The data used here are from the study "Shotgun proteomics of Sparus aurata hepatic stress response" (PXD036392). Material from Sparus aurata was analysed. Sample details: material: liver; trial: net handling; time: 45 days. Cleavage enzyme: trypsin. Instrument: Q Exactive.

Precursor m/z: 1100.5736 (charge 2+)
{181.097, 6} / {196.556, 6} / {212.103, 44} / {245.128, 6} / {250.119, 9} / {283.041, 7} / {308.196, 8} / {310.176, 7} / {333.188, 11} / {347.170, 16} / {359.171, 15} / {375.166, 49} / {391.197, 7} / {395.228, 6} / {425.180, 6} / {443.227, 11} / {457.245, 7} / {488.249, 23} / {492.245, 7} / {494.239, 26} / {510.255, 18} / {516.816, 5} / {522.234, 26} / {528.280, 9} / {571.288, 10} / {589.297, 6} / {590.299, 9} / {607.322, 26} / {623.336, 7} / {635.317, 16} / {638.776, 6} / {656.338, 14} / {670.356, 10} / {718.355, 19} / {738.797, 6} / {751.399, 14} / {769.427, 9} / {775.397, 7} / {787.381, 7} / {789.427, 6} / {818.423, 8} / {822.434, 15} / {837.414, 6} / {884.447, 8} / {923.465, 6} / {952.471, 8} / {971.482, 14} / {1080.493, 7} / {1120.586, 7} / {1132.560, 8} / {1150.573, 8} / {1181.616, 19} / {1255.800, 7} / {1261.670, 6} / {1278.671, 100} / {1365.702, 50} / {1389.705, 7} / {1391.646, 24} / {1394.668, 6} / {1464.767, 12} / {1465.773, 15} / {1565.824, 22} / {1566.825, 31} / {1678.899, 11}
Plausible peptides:
* FPNYLTVSPPISDLQAFYK - 99%
Calculated monoisotopic mass: 2199.1252 Da
Cleavages seen: 15 of 18
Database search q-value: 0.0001
Protein match: Arginine--tRNA ligase, cytoplasmic (RARS1, A0A671U902)
Residues: 264-282
Species: Sparus aurata
Peak identities: int PN (212.103); b2 (245.128); int PPI (308.196); y2 (310.176); int QAF (347.170); b3 (359.171); int PNY (375.166); int NYL (391.197); int SPPI (395.228); y3 (457.245); int PNYL (488.249); int NYLT (492.245); a4 (494.239); int PPISD (510.255); b4 (522.234); y4 (528.280); int PNYLT (589.297); a5 (607.322); int PPISDL (623.336); b5 (635.317); y5 (656.338); b6-H2O (718.355); y6 (769.427); y7 (884.447); y8 (971.482); y10 (1181.616); y11 (1278.671); y12 (1365.702); y13 (1464.767); y13 iso1 (1465.773); y14 (1565.824); y14 iso1 (1566.825); y15 (1678.899)